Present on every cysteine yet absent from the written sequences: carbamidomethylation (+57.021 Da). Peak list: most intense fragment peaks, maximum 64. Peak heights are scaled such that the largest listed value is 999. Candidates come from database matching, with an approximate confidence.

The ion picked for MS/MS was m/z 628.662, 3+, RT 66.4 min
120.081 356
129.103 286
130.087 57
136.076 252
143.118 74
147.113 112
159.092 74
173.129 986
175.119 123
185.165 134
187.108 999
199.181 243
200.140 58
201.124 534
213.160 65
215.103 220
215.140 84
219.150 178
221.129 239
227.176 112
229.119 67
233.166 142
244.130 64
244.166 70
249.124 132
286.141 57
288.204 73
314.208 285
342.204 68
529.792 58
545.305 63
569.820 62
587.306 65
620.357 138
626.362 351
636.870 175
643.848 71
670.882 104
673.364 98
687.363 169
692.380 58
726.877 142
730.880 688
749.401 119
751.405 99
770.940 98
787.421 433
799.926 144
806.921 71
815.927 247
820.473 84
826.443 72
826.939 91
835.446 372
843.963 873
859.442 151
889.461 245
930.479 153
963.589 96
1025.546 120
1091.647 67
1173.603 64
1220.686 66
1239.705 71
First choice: DVATNYEQGLLELYKK [confident]
Bond coverage: 8 of 15
Fragment ions:
y1-H2O 129.103
y1-NH3 130.087
imm. Y 136.076
y1 147.113
a2 187.108
b2 215.103
b3 286.141
y11^2 692.380
y12^2 749.401
y13^2 799.926
y14-H2O^2 826.443
y14-NH3^2 826.939
y14^2 835.446
y8 963.589
y9 1091.647
y10 1220.686

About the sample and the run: Recorded for this sample: organism: mouse cecal microbiota; treatment: 100% U-13C glucose labelling; medium: deoxygenated M9 medium with 0.3 g/L sodium thioglycolate; setting: anaerobic incubation. Proteolysis: trypsin. How were the spectra acquired? On Orbitrap Fusion Lumos, using HCD.